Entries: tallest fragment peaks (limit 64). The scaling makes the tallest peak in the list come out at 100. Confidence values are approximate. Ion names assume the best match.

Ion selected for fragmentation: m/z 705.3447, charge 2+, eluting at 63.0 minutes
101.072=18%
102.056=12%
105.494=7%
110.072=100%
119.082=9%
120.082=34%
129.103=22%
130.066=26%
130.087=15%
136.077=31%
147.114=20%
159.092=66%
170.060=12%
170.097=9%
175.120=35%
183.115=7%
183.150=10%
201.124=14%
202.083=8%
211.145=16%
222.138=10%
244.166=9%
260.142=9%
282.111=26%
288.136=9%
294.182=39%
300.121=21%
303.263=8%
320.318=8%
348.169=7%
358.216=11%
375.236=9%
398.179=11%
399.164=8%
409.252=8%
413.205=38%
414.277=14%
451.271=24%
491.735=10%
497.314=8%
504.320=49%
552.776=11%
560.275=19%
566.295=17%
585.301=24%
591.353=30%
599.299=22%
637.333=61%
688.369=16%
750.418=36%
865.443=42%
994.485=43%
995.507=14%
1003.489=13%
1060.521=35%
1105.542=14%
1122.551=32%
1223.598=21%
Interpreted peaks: 175.12 [y1], 451.27 [y3], 566.30 [y4], 637.33 [y5], 750.42 [y6], 865.44 [y7], 994.49 [y8], 1122.55 [y9], 1223.60 [y10], 288.14 [b2], 552.78 [y9-H2O++], 398.18 [b3-H2O], 399.16 [b3-NH3], 260.14 [a2], 101.07 [immonium Q], 102.06 [immonium E], 136.08 [immonium Y], 159.09 [immonium W]
Suggested sequence: WTQEDLADYLR
Match probability: 99%
Modified residues: none
Calculated mass: 1408.6623 Da
Precursor error: +8.9 ppm
Bonds covered: 9 of 10
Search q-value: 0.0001
From protein: Meiotic sister chromatid recombination protein 1 (MSC1, Q03104)
Protein positions: 31-41
Observed mass: 1408.675 Da

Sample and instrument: Sampled organism(s): Saccharomyces cerevisiae. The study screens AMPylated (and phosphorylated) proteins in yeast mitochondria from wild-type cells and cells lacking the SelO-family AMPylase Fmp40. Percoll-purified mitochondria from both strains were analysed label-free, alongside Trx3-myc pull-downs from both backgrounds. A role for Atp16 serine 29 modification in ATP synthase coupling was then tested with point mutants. Experimental condition: material: mitochondria; genotype: fmp40 deletion; method: Orbitrap Exploris 480, DDA positive mode. The proteins had been digested by trypsin. Fragmentation used: HCD.